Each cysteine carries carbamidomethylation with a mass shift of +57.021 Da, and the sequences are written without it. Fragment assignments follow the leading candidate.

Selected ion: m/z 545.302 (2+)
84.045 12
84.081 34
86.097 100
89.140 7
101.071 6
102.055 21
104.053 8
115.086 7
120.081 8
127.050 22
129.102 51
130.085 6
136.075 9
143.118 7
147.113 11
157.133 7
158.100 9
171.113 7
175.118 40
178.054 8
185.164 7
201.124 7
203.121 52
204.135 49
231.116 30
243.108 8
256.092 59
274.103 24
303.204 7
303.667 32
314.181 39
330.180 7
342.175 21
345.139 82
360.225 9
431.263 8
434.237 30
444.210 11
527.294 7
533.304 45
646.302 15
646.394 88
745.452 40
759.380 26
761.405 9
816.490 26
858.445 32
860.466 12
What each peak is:
- 86.10: immonium L/I
- 646.39: y6
- 345.14: b3
- 256.09: b2-H2O
- 533.30: y5
- 175.12: y1
- 745.45: y7
- 434.24: y4
- 816.49: y8
- 274.10: b2
- 102.06: immonium E
- 84.05: immonium E-H2O
- 444.21: b4
- 171.11: int(AV)
- 330.18: y3-NH3
- 143.12: int(AV-CO)
Call: [+43.0058]-TEAVIVSTAR (90%)
Mods: carbamylation on the N-terminus
Elemental formula: C45H80N14O17
Explained intensity: 51%
Bond coverage: 6 of 9
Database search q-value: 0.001
Neutral mass: 1088.589 Da
Order not shown by the fragments: T1-E2, S7-A9

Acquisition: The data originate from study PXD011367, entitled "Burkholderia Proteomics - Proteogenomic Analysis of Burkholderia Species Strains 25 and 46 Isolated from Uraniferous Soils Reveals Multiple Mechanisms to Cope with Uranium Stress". Organism of origin: Burkholderia sp. H5.7(2011). Two Burkholderia strains isolated from uranium-contaminated soil were grown in microcosms with or without uranyl nitrate to study how they cope with uranium stress. Cell proteomes from treated and untreated cultures at day 1, the time of maximum uranium depletion, were compared by label-free shotgun proteomics alongside genome sequencing. Recorded for this sample: strain: SRS-46; genome: SAMN08567954; material: cells; treatment: uranyl nitrate; dose: 1000 µM uranium; time: 1 day; medium: 4 M medium with 0.04% yeast extract. The protease here was trypsin. Tandem mass spectra were obtained on Q Exactive.